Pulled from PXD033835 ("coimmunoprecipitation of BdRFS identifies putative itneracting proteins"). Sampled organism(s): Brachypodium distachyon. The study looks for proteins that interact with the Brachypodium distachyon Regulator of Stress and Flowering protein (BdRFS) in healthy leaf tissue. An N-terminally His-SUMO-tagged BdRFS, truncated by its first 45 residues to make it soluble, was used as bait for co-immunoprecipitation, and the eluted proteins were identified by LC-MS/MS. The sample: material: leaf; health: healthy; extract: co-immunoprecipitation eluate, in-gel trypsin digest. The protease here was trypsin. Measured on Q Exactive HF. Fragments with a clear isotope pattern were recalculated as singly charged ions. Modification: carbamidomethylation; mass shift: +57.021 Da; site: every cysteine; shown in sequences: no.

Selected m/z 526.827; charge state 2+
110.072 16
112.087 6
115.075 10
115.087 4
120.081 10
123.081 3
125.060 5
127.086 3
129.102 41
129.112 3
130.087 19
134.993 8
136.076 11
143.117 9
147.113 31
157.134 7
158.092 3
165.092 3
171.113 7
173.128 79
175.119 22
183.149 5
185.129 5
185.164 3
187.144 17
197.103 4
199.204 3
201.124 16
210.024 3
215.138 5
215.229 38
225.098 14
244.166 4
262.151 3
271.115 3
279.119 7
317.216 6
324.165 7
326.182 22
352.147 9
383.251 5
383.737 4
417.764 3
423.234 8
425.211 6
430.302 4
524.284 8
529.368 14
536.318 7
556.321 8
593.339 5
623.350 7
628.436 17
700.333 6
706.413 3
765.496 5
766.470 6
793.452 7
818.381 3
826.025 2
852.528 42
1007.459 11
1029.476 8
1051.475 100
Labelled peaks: 147.113 = y(1)+, 317.216 = y(3)+, 430.302 = y(4)+, 529.368 = y(5)+, 628.436 = y(6)+, 765.496 = y(7)+, 383.251 = y(7)++, 852.528 = y(8)+, 201.124 = b(2)+, 425.211 = b(4)+, 524.284 = b(5)+, 623.350 = b(6)+, 793.452 = b(8)+, 129.102 = y(1)-H2O+, 130.087 = y(1)-NH3+, 417.764 = y(8)-H2O++, 173.128 = a(2)+, 324.165 = internal-SHV, 423.234 = internal-SHVV, 110.072 = imm H
Hits:
* SISHVVIGLK 0.99
PTMs: none
Chemical formula: C48H85N13O13
Calculated mass: 1051.6390 Da
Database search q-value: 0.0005
Residues the ladder does not order: S1-I2